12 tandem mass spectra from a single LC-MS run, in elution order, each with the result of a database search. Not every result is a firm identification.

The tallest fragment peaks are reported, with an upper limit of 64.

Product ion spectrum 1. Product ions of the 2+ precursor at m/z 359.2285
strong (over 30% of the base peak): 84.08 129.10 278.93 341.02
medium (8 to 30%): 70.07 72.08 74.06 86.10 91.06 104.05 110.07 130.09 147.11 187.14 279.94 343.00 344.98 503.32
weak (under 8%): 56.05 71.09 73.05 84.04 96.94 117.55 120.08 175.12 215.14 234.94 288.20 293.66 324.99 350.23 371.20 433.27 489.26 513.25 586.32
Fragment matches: no ion series assigned
Putative IDs: unassigned
Measured neutral mass: 716.442 Da

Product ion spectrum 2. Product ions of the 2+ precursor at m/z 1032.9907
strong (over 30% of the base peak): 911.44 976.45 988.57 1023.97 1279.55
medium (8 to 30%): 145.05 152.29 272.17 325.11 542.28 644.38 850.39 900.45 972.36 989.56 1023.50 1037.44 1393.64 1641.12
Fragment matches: no ion series assigned
Putative IDs: unknown
Measured neutral mass: 2063.967 Da

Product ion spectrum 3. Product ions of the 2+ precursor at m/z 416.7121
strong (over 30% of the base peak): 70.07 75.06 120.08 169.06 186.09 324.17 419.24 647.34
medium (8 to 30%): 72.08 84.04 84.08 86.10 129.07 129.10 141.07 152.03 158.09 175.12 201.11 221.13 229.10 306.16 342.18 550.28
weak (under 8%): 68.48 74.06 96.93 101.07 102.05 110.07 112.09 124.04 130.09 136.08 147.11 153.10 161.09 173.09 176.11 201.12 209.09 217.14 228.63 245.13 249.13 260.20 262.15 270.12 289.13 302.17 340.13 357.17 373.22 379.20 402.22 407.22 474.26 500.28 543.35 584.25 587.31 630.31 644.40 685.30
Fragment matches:
ion	m/z
y1 +R	175.12
y2 +M	306.16
y3 +L	419.24
y4 +M	550.28
y5 +P	647.34
y5^2	324.17
b2 +GQ	186.09
y2-17	289.13
y3-17	402.22
y5-17	630.31
b2-17	169.06
a2	158.09
PM-28 internal	201.11
ML-28 internal	217.14
PM internal	229.10
ML internal	245.13
PML internal	342.18
imm(P)	70.07
imm(Q-17)	84.04
imm(L/I)	86.10
imm(Q)	101.07
imm(R-17)	112.09
Putative IDs:
  GQPMLMR (90%)
Chemical formula: C34H61N11O9S2
Cleavages seen: 5 of 6
Measured neutral mass: 831.410 Da

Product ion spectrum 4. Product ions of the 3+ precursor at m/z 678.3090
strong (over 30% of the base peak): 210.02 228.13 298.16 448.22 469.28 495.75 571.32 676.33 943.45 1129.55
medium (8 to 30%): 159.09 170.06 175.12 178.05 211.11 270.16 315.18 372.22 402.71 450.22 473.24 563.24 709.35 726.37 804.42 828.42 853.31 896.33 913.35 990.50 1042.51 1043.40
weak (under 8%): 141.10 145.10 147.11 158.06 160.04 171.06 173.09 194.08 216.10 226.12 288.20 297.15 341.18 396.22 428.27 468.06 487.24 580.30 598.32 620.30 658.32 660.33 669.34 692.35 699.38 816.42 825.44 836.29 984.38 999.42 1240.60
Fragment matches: no ion series assigned
Putative IDs: no peptide assigned
Measured neutral mass: 2031.905 Da

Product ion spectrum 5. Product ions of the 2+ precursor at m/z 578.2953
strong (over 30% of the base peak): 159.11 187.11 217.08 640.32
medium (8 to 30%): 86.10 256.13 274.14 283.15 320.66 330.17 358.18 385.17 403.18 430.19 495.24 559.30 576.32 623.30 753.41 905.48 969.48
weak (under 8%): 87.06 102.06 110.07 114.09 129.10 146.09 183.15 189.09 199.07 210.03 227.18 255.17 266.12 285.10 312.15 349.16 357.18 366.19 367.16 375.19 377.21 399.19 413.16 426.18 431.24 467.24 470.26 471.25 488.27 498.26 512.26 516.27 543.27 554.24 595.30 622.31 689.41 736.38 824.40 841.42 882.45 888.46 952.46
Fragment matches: no ion series assigned
Putative IDs: unassigned
Measured neutral mass: 1154.576 Da

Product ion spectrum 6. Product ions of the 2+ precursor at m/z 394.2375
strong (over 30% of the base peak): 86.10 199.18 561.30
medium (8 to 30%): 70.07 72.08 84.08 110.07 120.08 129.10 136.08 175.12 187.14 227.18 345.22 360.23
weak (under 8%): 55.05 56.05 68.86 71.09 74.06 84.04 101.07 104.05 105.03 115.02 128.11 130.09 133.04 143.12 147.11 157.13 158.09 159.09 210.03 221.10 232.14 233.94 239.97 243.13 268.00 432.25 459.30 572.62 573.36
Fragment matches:
ion	m/z
y1 +R	175.12
y2 +G	232.14
y3 +L	345.22
y4 +S	432.25
y5 +E	561.30
b2 +LL	227.18
y1-17	158.09
a2	199.18
LE internal	243.13
imm(E-18)	84.04
imm(L/I)	86.10
Putative IDs:
  LLESLGR (50%)
  LITDLGR (20%)
Measured neutral mass: 786.460 Da

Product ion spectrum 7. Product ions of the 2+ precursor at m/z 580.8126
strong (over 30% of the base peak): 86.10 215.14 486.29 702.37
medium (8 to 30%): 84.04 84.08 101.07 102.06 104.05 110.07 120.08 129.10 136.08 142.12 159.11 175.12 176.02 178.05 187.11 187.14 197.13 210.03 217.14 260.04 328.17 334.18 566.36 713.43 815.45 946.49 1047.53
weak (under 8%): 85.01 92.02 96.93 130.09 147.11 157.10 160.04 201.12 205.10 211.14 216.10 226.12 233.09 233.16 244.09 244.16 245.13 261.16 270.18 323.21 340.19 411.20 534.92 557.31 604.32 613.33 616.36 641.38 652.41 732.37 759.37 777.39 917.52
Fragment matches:
ion	m/z
y1 +K	147.11
y4 +PLE	486.29
y6 +SE	702.37
y7 +I	815.45
y8 +M	946.49
y9 +T	1047.53
b2 +IT	215.14
y1-18	129.10
y1-17	130.09
b2-18	197.13
b3-18	328.17
a2	187.14
IS internal	201.12
TM-28 internal	205.10
PL internal	211.14
MI-28 internal	217.14
TM internal	233.09
MI internal	245.13
EPL internal	340.19
imm(E-18)	84.04
imm(K-17)	84.08
imm(L/I)	86.10
imm(E)	102.06
imm(M)	104.05
Putative IDs:
  ITMISEPLEK (90%)
Chemical formula: C51H89N11O17S
Cleavages seen: 6 of 9
Measured neutral mass: 1159.611 Da

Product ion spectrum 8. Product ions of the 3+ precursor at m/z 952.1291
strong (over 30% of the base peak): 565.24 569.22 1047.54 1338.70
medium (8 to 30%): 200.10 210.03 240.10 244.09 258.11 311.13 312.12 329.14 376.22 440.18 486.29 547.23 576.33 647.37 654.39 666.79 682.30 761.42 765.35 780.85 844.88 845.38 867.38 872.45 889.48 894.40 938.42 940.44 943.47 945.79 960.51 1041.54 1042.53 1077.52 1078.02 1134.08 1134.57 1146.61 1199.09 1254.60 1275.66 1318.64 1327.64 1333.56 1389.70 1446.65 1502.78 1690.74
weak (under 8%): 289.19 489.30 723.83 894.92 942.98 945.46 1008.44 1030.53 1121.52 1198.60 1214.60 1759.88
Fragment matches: no ion series assigned
Putative IDs: no peptide assigned
Measured neutral mass: 2853.365 Da
Part of the spectrum fits: QAEQELADAHEQLNEVSAQNASISAAK [z=3] - b2 200.10, y3 289.19, b3 329.14, y4 376.22, y5 489.30, y6 576.33, y7 647.37, y8 761.42, y10 960.51, y11 1047.54, y12 1146.61, y13 1275.66, y14 1389.70, y15 1502.78, y17 1759.88

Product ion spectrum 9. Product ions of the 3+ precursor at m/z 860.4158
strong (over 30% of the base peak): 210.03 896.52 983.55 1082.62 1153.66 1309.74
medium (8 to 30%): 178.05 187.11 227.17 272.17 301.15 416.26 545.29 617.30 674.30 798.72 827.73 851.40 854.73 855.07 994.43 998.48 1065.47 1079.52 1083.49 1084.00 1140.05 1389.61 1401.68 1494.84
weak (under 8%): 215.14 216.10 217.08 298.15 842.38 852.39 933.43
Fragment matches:
ion	m/z
y8	994.43
y9 +A	1065.47
y20^2	1140.05
b2 +VS	187.11
b3 +N	301.15
b13	1401.68
y5-18	674.30
Putative IDs:
  VSNLSTLKDEANELASNTDRNC(cam)K (90%)
Chemical formula: C103H175N33O42S
Cleavages seen: 5 of 22
Measured neutral mass: 2578.226 Da

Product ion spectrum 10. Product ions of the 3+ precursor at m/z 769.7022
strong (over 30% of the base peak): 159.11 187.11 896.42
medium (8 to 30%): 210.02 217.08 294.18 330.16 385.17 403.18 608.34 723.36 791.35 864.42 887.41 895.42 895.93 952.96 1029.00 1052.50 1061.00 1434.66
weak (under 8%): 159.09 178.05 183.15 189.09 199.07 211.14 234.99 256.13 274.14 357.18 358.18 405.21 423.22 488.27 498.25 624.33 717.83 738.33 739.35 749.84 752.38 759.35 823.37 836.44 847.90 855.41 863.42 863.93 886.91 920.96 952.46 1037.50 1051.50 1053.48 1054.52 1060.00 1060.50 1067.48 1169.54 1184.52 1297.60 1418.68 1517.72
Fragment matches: no ion series assigned
Putative IDs: not identified
Measured neutral mass: 2306.085 Da

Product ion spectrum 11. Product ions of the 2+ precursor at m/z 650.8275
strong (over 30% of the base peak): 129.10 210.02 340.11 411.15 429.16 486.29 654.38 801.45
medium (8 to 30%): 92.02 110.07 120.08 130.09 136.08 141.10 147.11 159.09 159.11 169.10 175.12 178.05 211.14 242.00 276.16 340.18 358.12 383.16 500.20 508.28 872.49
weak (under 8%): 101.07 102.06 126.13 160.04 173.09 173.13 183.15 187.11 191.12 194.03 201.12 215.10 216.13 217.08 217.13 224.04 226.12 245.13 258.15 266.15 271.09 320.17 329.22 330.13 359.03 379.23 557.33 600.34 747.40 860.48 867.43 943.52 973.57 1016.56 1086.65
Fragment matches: no ion series assigned
Putative IDs: no reliable match
Measured neutral mass: 1299.640 Da

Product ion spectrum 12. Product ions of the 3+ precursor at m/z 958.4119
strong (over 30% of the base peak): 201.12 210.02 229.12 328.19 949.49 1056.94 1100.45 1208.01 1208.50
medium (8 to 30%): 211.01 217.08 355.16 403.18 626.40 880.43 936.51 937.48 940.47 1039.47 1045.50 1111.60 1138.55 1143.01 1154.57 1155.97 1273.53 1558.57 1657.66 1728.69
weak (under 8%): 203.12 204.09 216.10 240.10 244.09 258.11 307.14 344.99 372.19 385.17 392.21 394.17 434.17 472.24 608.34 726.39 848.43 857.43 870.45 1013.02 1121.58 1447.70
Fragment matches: no ion series assigned
Putative IDs: no peptide assigned
Measured neutral mass: 2872.214 Da

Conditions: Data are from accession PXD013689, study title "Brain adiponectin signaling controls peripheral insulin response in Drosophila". Sample from Drosophila melanogaster. Co-immunoprecipitation mass spectrometry was used to find endogenous interactors of the Drosophila adiponectin receptor (AdipoR). Myc-tagged AdipoR was pulled down with anti-Myc beads from larvae that express it ubiquitously. Wild-type larvae and larvae expressing an unrelated Myc-tagged seven-pass membrane protein (Smo-myc) served as negative controls, and co-expression with human adiponectin served as a positive control, each in triplicate. The sample: material: whole larvae lysate; extract: anti-Myc immunoprecipitation. Digestion was done with trypsin. The measurements were made on Q Exactive.